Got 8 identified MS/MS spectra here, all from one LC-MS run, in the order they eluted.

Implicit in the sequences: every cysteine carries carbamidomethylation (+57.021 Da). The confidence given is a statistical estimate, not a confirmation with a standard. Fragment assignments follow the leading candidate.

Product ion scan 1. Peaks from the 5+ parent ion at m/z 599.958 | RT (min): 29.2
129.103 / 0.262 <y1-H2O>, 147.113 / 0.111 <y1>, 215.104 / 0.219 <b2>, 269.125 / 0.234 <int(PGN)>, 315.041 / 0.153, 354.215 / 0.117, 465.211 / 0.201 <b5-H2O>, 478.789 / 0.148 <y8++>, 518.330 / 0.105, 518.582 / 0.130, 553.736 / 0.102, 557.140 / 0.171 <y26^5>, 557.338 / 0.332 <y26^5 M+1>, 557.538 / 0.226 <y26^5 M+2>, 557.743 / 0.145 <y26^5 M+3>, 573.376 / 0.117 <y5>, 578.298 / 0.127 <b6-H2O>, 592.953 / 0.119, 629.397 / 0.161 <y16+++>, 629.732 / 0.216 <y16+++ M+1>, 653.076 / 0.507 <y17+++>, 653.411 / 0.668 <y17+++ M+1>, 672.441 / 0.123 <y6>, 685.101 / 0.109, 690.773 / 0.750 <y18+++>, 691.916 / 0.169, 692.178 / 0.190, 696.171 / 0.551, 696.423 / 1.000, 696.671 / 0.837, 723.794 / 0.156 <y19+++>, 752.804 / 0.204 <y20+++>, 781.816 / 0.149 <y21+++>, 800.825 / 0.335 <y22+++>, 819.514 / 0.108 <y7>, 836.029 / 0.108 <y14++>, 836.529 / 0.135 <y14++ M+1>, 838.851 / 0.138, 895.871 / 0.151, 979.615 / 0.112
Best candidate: [Acetyl]-ATPGNLGSSVLASKTKTKKKHFVAQKVK - 99%

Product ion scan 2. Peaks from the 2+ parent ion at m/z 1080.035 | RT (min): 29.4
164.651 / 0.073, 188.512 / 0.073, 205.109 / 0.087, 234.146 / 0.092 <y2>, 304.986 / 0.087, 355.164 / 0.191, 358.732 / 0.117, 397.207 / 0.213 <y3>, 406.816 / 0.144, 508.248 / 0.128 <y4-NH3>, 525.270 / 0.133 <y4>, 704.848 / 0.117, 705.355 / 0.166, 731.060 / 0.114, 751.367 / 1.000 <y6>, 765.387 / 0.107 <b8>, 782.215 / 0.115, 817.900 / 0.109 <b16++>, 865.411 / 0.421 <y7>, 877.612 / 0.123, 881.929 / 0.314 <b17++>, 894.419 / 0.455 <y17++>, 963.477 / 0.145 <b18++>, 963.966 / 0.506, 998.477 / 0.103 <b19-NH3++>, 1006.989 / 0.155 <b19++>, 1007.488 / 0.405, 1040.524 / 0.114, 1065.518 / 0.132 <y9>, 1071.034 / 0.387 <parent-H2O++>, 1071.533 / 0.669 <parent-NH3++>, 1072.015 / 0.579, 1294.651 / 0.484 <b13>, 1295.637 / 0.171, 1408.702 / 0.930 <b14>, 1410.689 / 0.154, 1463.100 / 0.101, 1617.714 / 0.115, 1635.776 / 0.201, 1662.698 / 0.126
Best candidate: [Carbamyl]-TVKHGAGAEISTVNPEQYSK - 90%

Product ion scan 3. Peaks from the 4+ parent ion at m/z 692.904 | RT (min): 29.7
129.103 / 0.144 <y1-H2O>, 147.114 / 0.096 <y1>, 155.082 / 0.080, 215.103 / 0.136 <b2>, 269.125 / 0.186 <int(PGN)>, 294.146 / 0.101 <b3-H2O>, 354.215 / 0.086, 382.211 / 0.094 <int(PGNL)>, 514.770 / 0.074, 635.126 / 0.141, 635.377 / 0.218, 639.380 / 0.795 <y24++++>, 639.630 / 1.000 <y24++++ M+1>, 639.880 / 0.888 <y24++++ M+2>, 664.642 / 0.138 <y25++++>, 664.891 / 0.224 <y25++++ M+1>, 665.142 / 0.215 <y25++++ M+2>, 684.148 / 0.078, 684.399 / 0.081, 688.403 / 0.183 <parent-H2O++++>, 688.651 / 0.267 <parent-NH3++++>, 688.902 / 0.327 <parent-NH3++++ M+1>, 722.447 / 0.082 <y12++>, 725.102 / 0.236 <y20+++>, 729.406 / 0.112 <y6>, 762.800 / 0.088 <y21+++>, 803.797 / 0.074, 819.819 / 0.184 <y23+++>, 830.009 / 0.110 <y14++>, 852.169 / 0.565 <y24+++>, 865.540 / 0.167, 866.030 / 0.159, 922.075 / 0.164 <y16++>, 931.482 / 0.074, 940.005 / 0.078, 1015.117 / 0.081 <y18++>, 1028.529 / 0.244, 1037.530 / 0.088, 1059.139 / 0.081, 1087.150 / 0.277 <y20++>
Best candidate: [Acetyl]-ATPGNLGSSVLASKTKTKKKHFVAQK - 90%

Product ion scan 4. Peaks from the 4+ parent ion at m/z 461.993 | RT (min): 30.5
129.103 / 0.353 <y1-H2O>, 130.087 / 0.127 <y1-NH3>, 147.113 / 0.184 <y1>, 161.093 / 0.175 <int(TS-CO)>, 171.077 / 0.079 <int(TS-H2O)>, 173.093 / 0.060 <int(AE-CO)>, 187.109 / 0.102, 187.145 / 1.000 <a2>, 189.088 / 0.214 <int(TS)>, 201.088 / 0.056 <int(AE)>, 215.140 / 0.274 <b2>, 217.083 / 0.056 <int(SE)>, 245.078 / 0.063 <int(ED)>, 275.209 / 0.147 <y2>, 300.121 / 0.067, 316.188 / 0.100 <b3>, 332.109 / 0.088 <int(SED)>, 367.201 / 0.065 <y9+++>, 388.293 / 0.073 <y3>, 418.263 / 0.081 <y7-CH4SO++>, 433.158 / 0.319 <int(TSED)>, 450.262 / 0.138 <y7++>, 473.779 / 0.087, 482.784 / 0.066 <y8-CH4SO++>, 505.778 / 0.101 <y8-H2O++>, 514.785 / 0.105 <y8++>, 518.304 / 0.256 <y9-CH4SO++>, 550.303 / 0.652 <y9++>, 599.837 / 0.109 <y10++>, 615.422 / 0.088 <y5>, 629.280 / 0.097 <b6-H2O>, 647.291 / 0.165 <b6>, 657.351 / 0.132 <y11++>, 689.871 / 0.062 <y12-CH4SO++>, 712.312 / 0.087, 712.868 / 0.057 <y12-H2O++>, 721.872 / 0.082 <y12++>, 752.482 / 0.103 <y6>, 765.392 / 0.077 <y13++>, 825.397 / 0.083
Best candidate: TITSEDVAEM[Oxidation]HNILKK - 99%

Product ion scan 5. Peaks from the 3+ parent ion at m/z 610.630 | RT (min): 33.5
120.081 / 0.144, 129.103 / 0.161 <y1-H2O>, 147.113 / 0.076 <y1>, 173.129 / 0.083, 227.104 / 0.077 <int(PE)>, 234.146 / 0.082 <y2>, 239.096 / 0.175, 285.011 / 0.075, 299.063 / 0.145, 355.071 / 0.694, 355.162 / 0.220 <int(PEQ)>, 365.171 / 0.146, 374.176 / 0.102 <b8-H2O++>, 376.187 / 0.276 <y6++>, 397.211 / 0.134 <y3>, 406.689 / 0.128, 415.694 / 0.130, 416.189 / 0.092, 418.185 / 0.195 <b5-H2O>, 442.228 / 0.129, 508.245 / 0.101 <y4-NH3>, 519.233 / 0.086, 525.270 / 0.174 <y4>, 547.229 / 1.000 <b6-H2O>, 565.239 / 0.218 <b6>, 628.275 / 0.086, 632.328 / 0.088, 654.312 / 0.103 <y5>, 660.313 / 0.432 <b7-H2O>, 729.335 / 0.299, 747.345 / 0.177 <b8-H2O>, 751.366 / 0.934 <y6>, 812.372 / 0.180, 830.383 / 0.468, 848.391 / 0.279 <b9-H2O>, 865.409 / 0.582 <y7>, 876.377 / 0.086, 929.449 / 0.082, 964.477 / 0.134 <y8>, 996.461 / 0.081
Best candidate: [Acetyl]-HGAGAEISTVNPEQYSK - 99%

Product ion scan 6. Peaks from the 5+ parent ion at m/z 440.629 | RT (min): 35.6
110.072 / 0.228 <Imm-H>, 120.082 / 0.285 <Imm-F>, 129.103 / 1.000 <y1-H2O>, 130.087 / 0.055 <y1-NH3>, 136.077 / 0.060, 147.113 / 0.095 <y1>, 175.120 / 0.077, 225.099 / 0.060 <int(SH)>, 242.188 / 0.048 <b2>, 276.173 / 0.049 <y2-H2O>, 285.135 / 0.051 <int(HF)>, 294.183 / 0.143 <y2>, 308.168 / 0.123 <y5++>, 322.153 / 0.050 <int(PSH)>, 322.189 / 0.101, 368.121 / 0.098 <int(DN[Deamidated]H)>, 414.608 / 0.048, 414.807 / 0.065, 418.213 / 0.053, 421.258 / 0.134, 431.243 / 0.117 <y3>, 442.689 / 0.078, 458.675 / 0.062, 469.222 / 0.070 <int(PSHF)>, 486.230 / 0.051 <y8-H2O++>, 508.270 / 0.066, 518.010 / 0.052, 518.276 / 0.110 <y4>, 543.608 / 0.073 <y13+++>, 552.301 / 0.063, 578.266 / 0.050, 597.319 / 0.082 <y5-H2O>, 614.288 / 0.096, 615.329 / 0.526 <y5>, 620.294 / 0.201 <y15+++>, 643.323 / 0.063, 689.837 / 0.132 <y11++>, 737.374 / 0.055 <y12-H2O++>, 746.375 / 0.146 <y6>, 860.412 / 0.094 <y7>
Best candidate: IKVDN[Deamidated]HLFNKENMPSHFK - 90%; IKVDNHLFN[Deamidated]KENMPSHFK - 5%

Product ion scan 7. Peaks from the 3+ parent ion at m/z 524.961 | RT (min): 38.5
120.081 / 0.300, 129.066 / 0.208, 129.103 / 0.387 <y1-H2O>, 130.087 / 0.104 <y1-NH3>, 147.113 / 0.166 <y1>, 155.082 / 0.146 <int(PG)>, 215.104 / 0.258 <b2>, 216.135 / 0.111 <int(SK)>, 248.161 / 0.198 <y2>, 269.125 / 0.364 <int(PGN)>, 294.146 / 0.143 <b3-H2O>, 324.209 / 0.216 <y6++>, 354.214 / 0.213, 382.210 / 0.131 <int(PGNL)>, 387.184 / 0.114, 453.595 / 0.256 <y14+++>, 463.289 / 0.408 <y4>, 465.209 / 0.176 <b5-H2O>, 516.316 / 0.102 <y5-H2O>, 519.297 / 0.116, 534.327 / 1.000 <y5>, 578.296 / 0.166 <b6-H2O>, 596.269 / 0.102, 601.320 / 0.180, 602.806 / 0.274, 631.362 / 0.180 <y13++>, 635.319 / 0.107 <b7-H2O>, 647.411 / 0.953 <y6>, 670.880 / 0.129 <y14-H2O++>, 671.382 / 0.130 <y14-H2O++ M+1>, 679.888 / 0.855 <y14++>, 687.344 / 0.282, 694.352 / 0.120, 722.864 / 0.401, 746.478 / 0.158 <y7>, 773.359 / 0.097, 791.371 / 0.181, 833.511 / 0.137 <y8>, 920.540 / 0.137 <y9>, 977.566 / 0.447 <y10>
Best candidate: [Acetyl]-ATPGNLGSSVLASKTK - 99%

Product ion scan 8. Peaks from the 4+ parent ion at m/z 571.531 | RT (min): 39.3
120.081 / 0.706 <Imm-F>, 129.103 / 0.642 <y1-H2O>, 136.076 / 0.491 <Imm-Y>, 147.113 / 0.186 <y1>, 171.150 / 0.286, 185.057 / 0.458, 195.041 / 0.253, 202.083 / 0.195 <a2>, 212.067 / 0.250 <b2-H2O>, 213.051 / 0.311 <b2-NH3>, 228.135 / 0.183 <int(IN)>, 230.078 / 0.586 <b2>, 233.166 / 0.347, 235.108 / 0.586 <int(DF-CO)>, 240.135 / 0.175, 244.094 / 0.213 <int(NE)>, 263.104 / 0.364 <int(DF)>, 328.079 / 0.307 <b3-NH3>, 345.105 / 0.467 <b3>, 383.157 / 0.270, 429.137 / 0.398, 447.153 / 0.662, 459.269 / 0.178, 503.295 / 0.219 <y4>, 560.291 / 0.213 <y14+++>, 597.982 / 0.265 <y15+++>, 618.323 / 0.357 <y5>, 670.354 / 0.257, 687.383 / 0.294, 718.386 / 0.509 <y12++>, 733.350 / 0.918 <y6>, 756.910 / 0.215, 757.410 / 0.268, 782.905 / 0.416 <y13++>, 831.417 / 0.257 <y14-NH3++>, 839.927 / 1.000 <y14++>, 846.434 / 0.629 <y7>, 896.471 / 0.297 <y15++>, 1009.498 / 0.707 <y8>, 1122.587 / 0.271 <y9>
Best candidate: DNDFINEGQKIYIDDNNKK - 99%

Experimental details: Sample source (organism): Homo sapiens. Protein digestion was performed with trypsin. The fragmentation method was HCD.